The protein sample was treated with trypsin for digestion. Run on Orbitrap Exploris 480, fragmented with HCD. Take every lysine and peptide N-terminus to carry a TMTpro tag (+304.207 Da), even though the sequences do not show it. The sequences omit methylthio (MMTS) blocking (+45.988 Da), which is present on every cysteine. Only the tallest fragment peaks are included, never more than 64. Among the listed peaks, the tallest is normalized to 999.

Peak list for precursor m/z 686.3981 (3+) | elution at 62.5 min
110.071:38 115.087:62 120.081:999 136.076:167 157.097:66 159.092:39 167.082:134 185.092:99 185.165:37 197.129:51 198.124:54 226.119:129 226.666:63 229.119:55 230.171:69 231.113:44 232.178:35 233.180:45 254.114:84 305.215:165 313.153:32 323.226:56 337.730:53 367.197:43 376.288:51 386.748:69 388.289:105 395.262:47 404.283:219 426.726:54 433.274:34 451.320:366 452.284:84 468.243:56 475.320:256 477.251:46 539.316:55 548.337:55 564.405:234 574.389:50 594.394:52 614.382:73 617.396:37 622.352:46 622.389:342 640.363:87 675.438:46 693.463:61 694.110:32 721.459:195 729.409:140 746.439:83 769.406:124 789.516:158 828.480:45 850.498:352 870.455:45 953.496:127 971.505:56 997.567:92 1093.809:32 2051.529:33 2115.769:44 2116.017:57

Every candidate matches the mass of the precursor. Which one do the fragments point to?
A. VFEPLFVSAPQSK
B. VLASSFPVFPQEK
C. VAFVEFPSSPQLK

C
b and y ions that find a matching peak: 2 for A, 3 for B and 10 for C.

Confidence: confident
Marked peaks:
120.081 imm. F
451.320 y1
850.498 b5
622.389 b3
475.320 b2
564.405 y2
404.283 b1
721.459 b4
305.215 cleaved tag
789.516 y4
167.082 int(PS-H2O)
226.119 int(PQ)
185.092 int(PS)
997.567 b6
386.748 y4-NH3(2+)
157.097 int(PS-CO)
693.463 a4
229.119 int(VE)
198.124 int(PQ-CO)
594.394 a3
376.288 a1
395.262 y4(2+)
675.438 y3-NH3
313.153 int(SPQ)